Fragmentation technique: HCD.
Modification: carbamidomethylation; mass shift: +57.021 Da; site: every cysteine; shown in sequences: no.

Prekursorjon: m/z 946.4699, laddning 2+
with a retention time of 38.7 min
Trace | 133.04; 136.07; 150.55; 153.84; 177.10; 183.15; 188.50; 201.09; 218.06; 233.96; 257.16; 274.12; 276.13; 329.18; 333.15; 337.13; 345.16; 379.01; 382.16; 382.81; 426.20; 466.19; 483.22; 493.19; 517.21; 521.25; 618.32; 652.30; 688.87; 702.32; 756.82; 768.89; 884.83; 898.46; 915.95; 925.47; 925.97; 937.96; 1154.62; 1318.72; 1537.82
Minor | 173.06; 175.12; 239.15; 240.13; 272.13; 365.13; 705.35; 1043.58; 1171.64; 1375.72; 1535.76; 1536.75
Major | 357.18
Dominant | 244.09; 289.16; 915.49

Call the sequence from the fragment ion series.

Converting the precursor at m/z 946.4699 (2+) to neutral mass gives 1890.925 Da.

y series (read from the C-terminus; start 19.018, water plus a proton):
y1 175.12: +156.10 = R
y2 289.16: +114.04 = N
y? 618.32: +329.16 = a gap of unknown composition
y? 705.35: +87.03 = S
y? 915.49: +210.14 = a mass that would fit L/I + P
y? 1043.58: +128.09 = K
y? 1171.64: +128.06 = Q
y? 1318.72: +147.08 = F
y? 1375.72: +57.00 = G
y? 1535.76: +160.04 = C(+57.02)
Interval from the last y ion to the full peptide (MH+): 356.17 = a gap of unknown composition

b ions, from the N-terminus, starting at a proton (1.007):
b? 173.06: +172.05 = a mass that would fit D + G
b? 244.09: +71.03 = A
b? 357.18: +113.09 = L/I
b? 517.21: +160.03 = C(+57.02)

What the steps support is [172.05]ALCGFQK[210.14]S[329.16]NR; they leave the rest open. Each L may be isoleucine.

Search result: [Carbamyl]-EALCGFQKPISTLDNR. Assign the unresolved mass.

172.05 Da is [Carbamyl]-E, whose residues add up to 172.048.
210.14 Da is PI, whose residues add up to 210.137.
329.16 Da is TLD, whose residues add up to 329.159.
The peptide's calculated mass is 1890.926 Da.

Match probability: 99%
Matched peaks:
  175.12 y1
  289.16 y2
  618.32 y5
  705.35 y6
  915.49 y8
  1043.58 y9
  1171.64 y10
  1318.72 y11
  1375.72 y12
  1535.76 y13
  173.06 b1
  244.09 b2
  357.18 b3
  517.21 b4
  272.13 y2-NH3
  898.46 y8-NH3
  1154.62 y10-NH3
  329.18 a3
  937.96 precursor-NH3 2+
  218.06 int(CG)
  257.16 int(QK)
  274.12 int(LC)
  276.13 int(FQ)
  333.15 int(GFQ)
  345.16 int(ALC)
  365.13 int(CGF)
  493.19 int(CGFQ)
  133.04 C(cam) immonium
  1536.75 y13 iso1